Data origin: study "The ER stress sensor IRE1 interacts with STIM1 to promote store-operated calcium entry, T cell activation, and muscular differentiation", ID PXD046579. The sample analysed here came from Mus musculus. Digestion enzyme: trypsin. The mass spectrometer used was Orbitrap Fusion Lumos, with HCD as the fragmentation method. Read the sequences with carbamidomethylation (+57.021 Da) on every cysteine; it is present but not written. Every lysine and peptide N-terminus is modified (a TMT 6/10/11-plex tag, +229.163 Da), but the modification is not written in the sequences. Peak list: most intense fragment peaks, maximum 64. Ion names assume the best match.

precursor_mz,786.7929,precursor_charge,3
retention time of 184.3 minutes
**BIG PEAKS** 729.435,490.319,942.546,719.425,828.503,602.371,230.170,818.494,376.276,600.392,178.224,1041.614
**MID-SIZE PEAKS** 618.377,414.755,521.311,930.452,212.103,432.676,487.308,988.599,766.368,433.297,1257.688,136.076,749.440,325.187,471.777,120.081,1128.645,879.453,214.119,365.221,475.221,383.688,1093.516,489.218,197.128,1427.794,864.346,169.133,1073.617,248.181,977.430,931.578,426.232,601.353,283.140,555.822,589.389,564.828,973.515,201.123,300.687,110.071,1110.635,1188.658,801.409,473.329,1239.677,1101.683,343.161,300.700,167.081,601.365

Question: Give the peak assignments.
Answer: int TV 201.12, int VN 214.12, cleaved tag 230.17, int EVN 343.16, y1 376.28, y2 433.30, b3 487.31, y3 490.32, b4 600.39, y4-NH3 601.35, y4 618.38, y5 719.43, b5 729.44, y6 818.49, b6 828.50, y7 931.58, b7 942.55, y8 988.60, b8 1041.61, y9 1101.68, b9-H2O 1110.64, b9 1128.65, b10-H2O 1239.68, b10 1257.69, b12 1427.79

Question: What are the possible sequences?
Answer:
  GTVIEVNVSELGLVTQGGK - almost certain

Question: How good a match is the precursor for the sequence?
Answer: We calculate m/z 786.7930, so the error is -0.1 ppm.

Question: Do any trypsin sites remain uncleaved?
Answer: Count: 0.